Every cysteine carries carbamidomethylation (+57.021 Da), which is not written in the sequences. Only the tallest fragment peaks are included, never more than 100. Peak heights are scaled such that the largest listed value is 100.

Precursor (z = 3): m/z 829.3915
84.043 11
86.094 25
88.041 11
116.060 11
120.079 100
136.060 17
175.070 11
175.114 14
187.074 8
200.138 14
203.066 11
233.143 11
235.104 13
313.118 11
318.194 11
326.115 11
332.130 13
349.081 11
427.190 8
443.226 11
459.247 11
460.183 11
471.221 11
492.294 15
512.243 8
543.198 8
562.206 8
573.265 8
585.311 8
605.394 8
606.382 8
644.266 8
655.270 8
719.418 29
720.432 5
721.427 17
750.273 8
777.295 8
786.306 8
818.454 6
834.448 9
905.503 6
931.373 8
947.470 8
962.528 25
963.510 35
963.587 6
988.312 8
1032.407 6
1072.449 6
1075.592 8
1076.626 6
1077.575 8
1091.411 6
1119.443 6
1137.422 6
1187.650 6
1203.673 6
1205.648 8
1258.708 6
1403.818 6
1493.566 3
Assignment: DSFDDTNNNLFQLGADNIFLGR (fairly high)
Modified residues: none
Theoretical neutral mass: 2485.1510 Da
Mass error: +0.7 ppm
Explained intensity: 47%
Cleavages seen: 10 of 21
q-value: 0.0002
Measured neutral mass: 2485.153 Da
Order not shown by the fragments: D1-S2, F3-F11, F19-G21
Interpreted peaks:
m/z 120.079: Imm-F
m/z 719.418: y6
m/z 962.528: y9
m/z 86.094: Imm-L/I
m/z 492.294: y4
m/z 175.114: y1
m/z 332.130: b3-H2O
m/z 235.104: int(SF)
m/z 84.043: Imm-Q-NH3
m/z 88.041: a1
m/z 175.070: a2
m/z 203.066: b2
m/z 834.448: y7
m/z 187.074: int(AD)
m/z 605.394: y5
m/z 777.295: b7-H2O
m/z 1075.592: y10
m/z 1119.443: b10-NH3
m/z 905.503: y8
m/z 1203.673: y11
m/z 720.432: y6 13C

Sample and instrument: Cleavage enzyme: trypsin.